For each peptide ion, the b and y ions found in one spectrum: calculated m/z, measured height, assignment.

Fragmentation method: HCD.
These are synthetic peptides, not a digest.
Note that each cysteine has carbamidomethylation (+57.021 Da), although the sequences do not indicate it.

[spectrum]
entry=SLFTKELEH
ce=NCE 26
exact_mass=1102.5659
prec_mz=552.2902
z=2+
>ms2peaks
mz[156.077]=54 <y1>
mz[201.123]=37 <b2>
mz[264.127]=3 <y4(2+)>
mz[285.119]=6 <y2>
mz[348.192]=11 <b3>
mz[378.698]=3 <y6(2+)>
mz[398.203]=5 <y3>
mz[449.239]=7 <b4>
mz[452.232]=100 <y7(2+)>
mz[508.774]=13 <y8(2+)>
mz[527.246]=12 <y4>
mz[655.341]=22 <y5>
mz[706.377]=5 <b6>
mz[756.389]=48 <y6>
mz[903.457]=63 <y7>
mz[948.504]=25 <b8>

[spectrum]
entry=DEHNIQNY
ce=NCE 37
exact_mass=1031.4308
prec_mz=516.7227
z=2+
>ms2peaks
mz[182.081]=28 <y1>
mz[245.077]=1 <b2>
mz[296.124]=7 <y2>
mz[305.135]=2 <b5(2+)>
mz[369.164]=1 <b6(2+)>
mz[382.136]=43 <b3>
mz[496.179]=100 <b4>
mz[609.263]=40 <b5>
mz[737.321]=9 <b6>
mz[851.364]=2 <b7>

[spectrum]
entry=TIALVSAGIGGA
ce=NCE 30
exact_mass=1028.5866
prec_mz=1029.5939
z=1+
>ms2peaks
mz[215.139]=21 <b2>
mz[286.176]=100 <b3>
mz[317.182]=7 <y4>
mz[374.203]=15 <y5>
mz[399.260]=65 <b4>
mz[445.241]=10 <y6>
mz[498.329]=20 <b5>
mz[532.273]=18 <y7>
mz[585.361]=7 <b6>
mz[713.419]=26 <b8>
mz[826.503]=7 <b9>

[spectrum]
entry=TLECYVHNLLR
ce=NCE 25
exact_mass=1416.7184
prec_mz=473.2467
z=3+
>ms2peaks
mz[175.119]=5 <y1>
mz[215.139]=27 <b2>
mz[288.203]=2 <y2>
mz[326.698]=6 <y5(2+)>
mz[344.182]=1 <b3>
mz[376.232]=3 <y6(2+)>
mz[401.287]=2 <y3>
mz[457.764]=7 <y7(2+)>
mz[515.330]=9 <y4>
mz[537.779]=29 <y8(2+)>
mz[602.301]=100 <y9(2+)>
mz[652.389]=14 <y5>
mz[658.843]=16 <y10(2+)>
mz[751.457]=5 <y6>
mz[914.521]=5 <y7>

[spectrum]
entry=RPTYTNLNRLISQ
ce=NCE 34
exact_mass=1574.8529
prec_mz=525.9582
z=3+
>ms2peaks
mz[147.076]=59 <y1>
mz[234.108]=74 <y2>
mz[254.161]=7 <b2>
mz[310.164]=2 <b5(2+)>
mz[355.209]=9 <b3>
mz[423.727]=1 <b7(2+)>
mz[518.272]=21 <b4>
mz[558.799]=100 <b9(2+)>
mz[615.341]=68 <b10(2+)>
mz[619.320]=14 <b5>
mz[671.883]=67 <b11(2+)>
mz[715.399]=37 <b12(2+)>
mz[730.421]=38 <y6>
mz[733.363]=41 <b6>
mz[843.505]=11 <y7>
mz[846.447]=6 <b7>
mz[957.548]=6 <y8>
mz[960.490]=5 <b8>
mz[1229.675]=2 <b10>

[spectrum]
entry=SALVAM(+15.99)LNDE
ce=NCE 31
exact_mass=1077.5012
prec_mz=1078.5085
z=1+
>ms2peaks
mz[159.076]=12 <b2>
mz[272.160]=100 <b3>
mz[371.229]=48 <b4>
mz[377.130]=25 <y3>
mz[442.266]=65 <b5>
mz[490.214]=61 <y4>
mz[589.301]=66 <b6>
mz[637.250]=33 <y5>
mz[702.385]=27 <b7>
mz[708.287]=22 <y6>

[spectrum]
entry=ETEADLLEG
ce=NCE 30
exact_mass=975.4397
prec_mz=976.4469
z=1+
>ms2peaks
mz[205.082]=8 <y2>
mz[231.098]=46 <b2>
mz[318.166]=13 <y3>
mz[360.140]=29 <b3>
mz[431.177]=14 <b4>
mz[546.204]=100 <b5>
mz[659.288]=84 <b6>
mz[772.372]=24 <b7>

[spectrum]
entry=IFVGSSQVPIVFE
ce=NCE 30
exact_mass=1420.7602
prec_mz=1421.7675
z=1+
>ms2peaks
mz[261.160]=27 <b2>
mz[295.129]=19 <y2>
mz[360.228]=21 <b3>
mz[394.197]=17 <y3>
mz[417.250]=6 <b4>
mz[504.282]=10 <b5>
mz[604.334]=100 <y5>
mz[703.403]=14 <y6>
mz[719.372]=74 <b7>
mz[818.441]=69 <b8>
mz[915.493]=11 <b9>
mz[1028.578]=8 <b10>

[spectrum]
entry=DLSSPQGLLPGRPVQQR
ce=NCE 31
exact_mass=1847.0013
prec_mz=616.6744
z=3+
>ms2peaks
mz[175.119]=4 <y1>
mz[229.118]=19 <b2>
mz[316.150]=5 <b3>
mz[403.182]=1 <b4>
mz[469.270]=14 <y8(2+)>
mz[525.812]=8 <y9(2+)>
mz[582.354]=4 <y10(2+)>
mz[610.865]=34 <y11(2+)>
mz[674.894]=17 <y12(2+)>
mz[723.420]=100 <y13(2+)>
mz[766.936]=24 <y14(2+)>
mz[810.452]=63 <y15(2+)>
mz[937.533]=3 <y8>

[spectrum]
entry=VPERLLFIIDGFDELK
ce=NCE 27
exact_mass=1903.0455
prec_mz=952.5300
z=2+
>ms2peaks
mz[147.113]=27 <y1>
mz[260.197]=55 <y2>
mz[389.239]=23 <y3>
mz[482.272]=5 <b4>
mz[504.266]=11 <y4>
mz[708.356]=100 <y6>
mz[708.440]=24 <b6>
mz[758.414]=19 <b13(2+)>
mz[789.948]=14 <y13(2+)>
mz[822.935]=27 <b14(2+)>
mz[823.383]=17 <y7>
mz[855.509]=18 <b7>
mz[879.477]=8 <b15(2+)>
mz[902.996]=18 <y15(2+)>
mz[936.467]=23 <y8>
mz[968.593]=35 <b8>
mz[1049.551]=15 <y9>
mz[1081.677]=35 <b9>
mz[1196.704]=89 <b10>
mz[1253.725]=12 <b11>
mz[1400.794]=11 <b12>
mz[1422.788]=5 <y12>
mz[1515.821]=26 <b13>
mz[1644.863]=33 <b14>
mz[1757.947]=22 <b15>

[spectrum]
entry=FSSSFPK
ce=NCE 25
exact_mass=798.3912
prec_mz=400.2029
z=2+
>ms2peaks
mz[147.113]=3 <y1>
mz[235.108]=20 <b2>
mz[244.166]=41 <y2>
mz[409.172]=1 <b4>
mz[478.266]=8 <y4>
mz[565.298]=73 <y5>
mz[652.330]=100 <y6>